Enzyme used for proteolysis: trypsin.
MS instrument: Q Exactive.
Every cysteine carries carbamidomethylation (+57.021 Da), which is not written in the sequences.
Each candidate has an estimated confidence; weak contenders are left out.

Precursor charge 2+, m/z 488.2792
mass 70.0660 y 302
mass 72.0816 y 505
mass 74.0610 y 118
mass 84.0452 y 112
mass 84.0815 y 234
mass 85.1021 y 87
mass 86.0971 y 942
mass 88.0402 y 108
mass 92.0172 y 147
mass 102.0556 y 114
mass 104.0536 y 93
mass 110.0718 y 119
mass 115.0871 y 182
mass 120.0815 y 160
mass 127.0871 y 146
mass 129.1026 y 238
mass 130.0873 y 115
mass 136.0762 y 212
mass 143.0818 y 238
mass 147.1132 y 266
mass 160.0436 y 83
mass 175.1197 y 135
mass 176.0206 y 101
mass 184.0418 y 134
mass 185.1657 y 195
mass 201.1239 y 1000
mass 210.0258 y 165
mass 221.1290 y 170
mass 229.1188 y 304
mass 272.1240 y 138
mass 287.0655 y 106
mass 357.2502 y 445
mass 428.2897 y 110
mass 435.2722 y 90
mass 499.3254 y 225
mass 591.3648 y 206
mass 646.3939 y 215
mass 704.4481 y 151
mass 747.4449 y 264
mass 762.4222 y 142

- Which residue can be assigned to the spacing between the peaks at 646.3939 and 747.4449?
  For a gap of 101.0510, the match is threonine (T), with residue mass 101.0477.

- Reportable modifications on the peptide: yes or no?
  Nope.

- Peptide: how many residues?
  Residues: 9.

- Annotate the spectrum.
  147.1132 y1 +K, 357.2502 y3 +PL, 428.2897 y4 +A, 499.3254 y5 +A, 646.3939 y6 +F, 747.4449 y7 +T, 229.1188 b2 +DL, 129.1026 y1-H2O, 130.0873 y1-NH3, 88.0402 a1, 201.1239 a2, 115.0871 int(AA-CO), 143.0818 int(AA), 70.0660 imm(P), 74.0610 imm(T), 84.0815 imm(K-NH3), 86.0971 imm(L/I), 120.0815 imm(F)

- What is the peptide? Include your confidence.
  DLTFAAPLK (confidence 99%)

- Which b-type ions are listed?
  b2.

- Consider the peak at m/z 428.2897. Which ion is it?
  m/z 428.2897 is assigned as y4, that is, the last 4 residues (APLK), charge 1+.